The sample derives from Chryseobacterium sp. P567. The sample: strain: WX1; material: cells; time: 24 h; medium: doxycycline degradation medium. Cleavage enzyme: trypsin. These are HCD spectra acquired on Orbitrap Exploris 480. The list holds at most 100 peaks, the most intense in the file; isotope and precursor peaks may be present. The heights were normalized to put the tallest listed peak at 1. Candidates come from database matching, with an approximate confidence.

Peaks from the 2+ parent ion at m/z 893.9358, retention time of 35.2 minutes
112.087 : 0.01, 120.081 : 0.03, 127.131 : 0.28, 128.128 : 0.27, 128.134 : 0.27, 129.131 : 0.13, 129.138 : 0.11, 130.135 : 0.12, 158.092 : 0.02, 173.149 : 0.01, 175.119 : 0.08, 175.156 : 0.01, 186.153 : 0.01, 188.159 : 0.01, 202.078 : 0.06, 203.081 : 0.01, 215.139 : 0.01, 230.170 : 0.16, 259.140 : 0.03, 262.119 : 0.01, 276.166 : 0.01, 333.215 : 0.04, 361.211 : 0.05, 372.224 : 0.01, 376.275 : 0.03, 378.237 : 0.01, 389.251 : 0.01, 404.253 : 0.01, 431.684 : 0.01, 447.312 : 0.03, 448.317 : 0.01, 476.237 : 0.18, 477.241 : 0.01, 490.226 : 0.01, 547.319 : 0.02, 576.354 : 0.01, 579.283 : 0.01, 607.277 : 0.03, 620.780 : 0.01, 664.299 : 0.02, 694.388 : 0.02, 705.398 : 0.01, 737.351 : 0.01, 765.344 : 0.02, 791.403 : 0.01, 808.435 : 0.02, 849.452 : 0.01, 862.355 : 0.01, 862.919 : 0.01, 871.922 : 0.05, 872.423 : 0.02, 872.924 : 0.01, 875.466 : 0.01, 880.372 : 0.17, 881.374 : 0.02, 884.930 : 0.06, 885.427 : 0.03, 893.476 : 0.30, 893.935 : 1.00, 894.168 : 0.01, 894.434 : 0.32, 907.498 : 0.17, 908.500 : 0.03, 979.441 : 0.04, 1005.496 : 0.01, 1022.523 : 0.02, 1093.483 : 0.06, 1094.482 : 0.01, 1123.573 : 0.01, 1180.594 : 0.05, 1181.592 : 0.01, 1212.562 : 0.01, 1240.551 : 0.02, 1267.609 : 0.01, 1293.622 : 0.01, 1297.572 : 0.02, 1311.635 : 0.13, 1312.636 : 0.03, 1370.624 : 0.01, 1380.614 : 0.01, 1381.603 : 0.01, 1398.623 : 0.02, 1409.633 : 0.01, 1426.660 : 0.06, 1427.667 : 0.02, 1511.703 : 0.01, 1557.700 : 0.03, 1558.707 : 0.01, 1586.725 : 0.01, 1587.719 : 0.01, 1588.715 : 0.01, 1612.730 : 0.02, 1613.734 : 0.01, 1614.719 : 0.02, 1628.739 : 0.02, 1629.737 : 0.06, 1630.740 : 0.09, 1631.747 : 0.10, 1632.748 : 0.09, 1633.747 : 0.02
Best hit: [TMT6plex]-MDMGTDVNFGTLTR (99%)
Mods: a TMT 6/10/11-plex tag on the N-terminus | Monoisotopic mass: 1785.8592 Da | Error: -1.2 ppm | Intensity explained: 79% | Cleavages seen: 13 of 13 | Protein: Probable malate:quinone oxidoreductase (mqo, A0A0N1KRA7) | Measured neutral mass: 1785.857 Da
Ions assigned: 893.935 is prec++, 894.434 is prec++ M+1, 127.131 is reporter, 128.128 is reporter, 128.134 is reporter, 476.237 is b2+, 880.372 is b6+, 907.498 is y8+, 230.170 is whole tag, 1311.635 is y12+, 129.131 is reporter, 130.135 is reporter, 129.138 is reporter, 175.119 is y1+, 1426.660 is y13+, 1093.483 is b8+, 884.930 is prec-H2O++, 361.211 is b1+, 1180.594 is y11+, 979.441 is b7+, 333.215 is a1+, 259.140 is y2-NH3+, 885.427 is prec-H2O++ M+1, 120.081 is immonium F, 607.277 is b3+, 1312.636 is y12+ M+1, 908.500 is y8+ M+1, 1022.523 is y9+, 664.299 is b4+, 808.435 is y7+, 881.374 is b6+ M+1, 765.344 is b5+, 1240.551 is b9+, 694.388 is y6+, 158.092 is y1-NH3+, 1297.572 is b10+, 547.319 is y5+, 1427.667 is y13+ M+1, 1398.623 is b11+, 276.166 is y2+, 791.403 is y7-NH3+, 1123.573 is y10+, 372.224 is y3-NH3+, 1094.482 is b8+ M+1, 389.251 is y3+, 1181.592 is y11+ M+1, 477.241 is b2+ M+1, 1380.614 is b11-H2O+, 1212.562 is a9+, 579.283 is a3+, 737.351 is a5+, 215.139 is int. TL, 1005.496 is y9-NH3+, 1409.633 is y13-NH3+, 862.355 is b6-H2O+, 1511.703 is b12+, 112.087 is immonium R-NH3, 1370.624 is a11+, 262.119 is int. NF, 1293.622 is y12-H2O+